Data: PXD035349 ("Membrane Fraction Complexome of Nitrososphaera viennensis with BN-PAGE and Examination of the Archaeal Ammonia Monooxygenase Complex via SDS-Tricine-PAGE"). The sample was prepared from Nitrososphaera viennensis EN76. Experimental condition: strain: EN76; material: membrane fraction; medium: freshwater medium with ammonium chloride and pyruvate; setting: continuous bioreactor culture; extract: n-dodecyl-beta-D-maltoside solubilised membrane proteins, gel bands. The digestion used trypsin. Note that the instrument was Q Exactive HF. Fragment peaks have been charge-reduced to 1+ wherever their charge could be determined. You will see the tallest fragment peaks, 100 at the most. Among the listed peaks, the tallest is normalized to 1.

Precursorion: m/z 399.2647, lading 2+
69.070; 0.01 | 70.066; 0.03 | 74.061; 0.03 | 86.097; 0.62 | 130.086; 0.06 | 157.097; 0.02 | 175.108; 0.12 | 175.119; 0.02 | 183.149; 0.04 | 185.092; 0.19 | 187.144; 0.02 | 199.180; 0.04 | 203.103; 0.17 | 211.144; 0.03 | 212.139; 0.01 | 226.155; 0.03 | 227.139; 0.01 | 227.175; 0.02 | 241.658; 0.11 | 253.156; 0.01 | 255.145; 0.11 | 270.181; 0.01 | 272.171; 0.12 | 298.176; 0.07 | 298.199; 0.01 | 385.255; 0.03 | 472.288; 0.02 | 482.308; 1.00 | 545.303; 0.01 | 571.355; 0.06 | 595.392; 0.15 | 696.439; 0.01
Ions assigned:
175.119 y1 +R
272.171 y2 +P
472.288 y4 +LS
571.355 y5 +V
227.175 b2 +II
255.145 y2-NH3
199.180 a2
298.176 internal LSP
70.066 immonium P
86.097 immonium L/I
Shortlist:
1. IIVLSPR (95%)
Molecular formula: C37H68N10O9; Calculated monoisotopic mass: 796.5171 Da; Intensity explained: 34%; Bond coverage: 4 of 6; Protein: ABC uptake transporter, ATP-binding protein (NVIE_024160, A0A060HT69); Protein positions: 230-236; Observed mass: 796.515 Da; Order taken from the database: L4-S5